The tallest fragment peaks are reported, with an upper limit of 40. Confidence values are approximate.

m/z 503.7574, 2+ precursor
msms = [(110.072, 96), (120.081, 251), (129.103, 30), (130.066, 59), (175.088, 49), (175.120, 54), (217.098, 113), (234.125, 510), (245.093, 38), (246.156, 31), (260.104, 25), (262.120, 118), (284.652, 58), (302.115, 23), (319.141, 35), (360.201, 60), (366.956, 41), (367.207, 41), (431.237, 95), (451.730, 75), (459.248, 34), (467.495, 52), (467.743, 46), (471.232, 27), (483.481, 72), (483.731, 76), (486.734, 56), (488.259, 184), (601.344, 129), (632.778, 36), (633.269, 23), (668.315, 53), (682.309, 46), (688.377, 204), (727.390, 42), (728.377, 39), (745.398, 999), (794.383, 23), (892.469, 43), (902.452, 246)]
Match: NFGSLQNAR - 99%
PTMs: none
Theoretical neutral mass: 1005.4992 Da
Precursor mass error: +1.0 ppm
Explained intensity: 66%
Bond coverage: 8 of 8
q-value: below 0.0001
Order not shown by the fragments: none
Ions assigned:
120.081 → imm(F)
175.120 → y1
234.125 → a2
245.093 → b2-17
246.156 → y2
262.120 → b2
302.115 → b3-17
319.141 → b3
360.201 → y3
471.232 → y4-17
488.259 → y4
601.344 → y5
688.377 → y6
727.390 → y7-18
728.377 → y7-17
745.398 → y7
892.469 → y8

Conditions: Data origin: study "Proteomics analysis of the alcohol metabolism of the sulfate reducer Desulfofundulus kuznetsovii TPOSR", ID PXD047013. This one is from Desulfofundulus sp. TPOSR. Sample details: strain: TPOSR (DSM 110707); genome: GCF_011393055.1; material: cells; treatment: lactate (20 mM) as electron donor; time: mid-exponential phase. The digest was prepared with trypsin. Fragmentation was carried out by HCD, with Orbitrap Exploris 480 as the instrument.